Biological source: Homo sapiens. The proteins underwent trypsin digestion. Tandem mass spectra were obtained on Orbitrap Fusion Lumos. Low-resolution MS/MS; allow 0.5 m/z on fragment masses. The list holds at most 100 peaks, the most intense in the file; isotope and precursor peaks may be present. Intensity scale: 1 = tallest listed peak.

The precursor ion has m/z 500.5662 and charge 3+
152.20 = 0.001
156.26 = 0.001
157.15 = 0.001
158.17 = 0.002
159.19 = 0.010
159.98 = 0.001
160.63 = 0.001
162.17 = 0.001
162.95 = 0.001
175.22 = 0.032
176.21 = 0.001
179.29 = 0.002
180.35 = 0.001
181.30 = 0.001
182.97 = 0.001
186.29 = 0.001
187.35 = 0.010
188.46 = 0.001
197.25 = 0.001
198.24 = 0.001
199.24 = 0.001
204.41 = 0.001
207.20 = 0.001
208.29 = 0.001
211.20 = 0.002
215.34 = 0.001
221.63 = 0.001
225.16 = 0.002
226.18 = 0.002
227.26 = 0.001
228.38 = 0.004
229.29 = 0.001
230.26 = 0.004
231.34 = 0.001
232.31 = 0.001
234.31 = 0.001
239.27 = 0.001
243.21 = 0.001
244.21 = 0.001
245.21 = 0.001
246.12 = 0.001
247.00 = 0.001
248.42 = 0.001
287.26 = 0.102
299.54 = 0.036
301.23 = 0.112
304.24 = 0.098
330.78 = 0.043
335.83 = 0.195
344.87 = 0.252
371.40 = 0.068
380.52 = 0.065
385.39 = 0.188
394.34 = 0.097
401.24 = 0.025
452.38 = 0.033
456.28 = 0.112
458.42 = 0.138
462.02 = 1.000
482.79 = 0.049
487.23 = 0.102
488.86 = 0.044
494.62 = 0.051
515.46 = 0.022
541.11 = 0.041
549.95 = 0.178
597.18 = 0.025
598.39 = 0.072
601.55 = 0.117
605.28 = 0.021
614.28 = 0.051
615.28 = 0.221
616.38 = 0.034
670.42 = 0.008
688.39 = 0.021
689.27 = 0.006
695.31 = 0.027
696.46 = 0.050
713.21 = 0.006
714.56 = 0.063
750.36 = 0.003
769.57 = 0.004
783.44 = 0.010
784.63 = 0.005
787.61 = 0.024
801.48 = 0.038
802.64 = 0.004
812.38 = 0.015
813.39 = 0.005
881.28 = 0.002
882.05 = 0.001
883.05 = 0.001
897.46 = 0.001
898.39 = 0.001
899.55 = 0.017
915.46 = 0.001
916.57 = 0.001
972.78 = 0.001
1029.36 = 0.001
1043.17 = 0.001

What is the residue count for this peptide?
Peptide length = 10 residues.

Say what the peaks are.
344.87 b4++
615.28 y5-H3PO4
335.83 b4-H2O++
385.39 b5-H2O++
549.95 b8-H3PO4++
458.42 b6++
601.55 b3
301.23 b3++
287.26 y2-NH3
487.23 y4-H3PO4
304.24 y2
394.34 b5++
494.62 precursor-H2O+++
614.28 b9-H3PO4++
801.48 y7-H3PO4
616.38 y5-H3PO4 13C
175.22 y1
695.31 y5-H2O
401.24 y7-H3PO4++
787.61 b5
515.46 b7++
688.39 b4
689.27 b4 13C
802.64 y7-H3PO4 13C

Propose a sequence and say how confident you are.
1) [TMT6plex]-FSHSVQNS[Phospho]ER | very strong

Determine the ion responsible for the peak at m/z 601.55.
What appears at m/z 601.55 is b3, namely the first 3 residues (FSH), charge 1+.

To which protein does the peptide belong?
Late secretory pathway protein AVL9 homolog (AVL9, Q8NBF6), residues 579 to 588.